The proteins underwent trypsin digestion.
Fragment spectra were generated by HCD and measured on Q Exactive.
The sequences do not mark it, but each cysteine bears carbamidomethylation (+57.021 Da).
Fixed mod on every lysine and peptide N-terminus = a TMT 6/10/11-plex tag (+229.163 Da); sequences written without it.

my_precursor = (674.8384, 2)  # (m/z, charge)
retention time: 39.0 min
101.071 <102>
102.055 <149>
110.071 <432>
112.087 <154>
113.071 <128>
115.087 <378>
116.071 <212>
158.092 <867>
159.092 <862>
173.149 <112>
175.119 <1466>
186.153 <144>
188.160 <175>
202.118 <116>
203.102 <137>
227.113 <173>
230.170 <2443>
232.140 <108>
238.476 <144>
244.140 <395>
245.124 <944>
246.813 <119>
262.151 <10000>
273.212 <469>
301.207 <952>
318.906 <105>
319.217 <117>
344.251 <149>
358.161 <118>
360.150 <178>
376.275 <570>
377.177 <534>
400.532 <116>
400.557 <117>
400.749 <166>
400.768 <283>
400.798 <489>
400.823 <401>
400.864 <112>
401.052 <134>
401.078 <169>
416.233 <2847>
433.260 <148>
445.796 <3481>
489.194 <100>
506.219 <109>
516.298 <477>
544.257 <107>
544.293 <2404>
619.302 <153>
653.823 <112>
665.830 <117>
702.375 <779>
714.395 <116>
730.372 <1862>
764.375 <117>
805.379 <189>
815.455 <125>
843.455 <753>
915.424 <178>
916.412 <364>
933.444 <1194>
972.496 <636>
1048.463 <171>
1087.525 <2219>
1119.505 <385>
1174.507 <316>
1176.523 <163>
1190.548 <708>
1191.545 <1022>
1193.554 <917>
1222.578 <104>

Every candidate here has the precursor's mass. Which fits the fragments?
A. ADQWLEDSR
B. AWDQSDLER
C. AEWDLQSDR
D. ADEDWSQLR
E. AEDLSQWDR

Chosen: A (ADQWLEDSR). Matching the b and y ions to the spectrum gives 15 for A, 5 for B, 5 for C, 5 for D and 3 for E.

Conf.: confident, 99%
Peak labels: 101.071 = Imm-Q | 102.055 = Imm-E | 112.087 = Imm-R-NH3 | 158.092 = y1-NH3 | 159.092 = Imm-W | 175.119 = y1 | 230.170 = tag ion | 244.140 = y2-H2O | 245.124 = y2-NH3 | 262.151 = y2 | 273.212 = a1 | 301.207 = b1 | 358.161 = internal LED | 360.150 = y3-NH3 | 377.177 = y3 | 416.233 = b2 | 489.194 = y4-NH3 | 506.219 = y4 | 516.298 = a3 | 544.293 = b3 | 619.302 = y5 | 665.830 = parent-H2O++ | 702.375 = a4 | 730.372 = b4 | 805.379 = y6 | 815.455 = a5 | 843.455 = b5 | 915.424 = y7-H2O | 916.412 = y7-NH3 | 933.444 = y7 | 972.496 = b6 | 1048.463 = y8 | 1087.525 = b7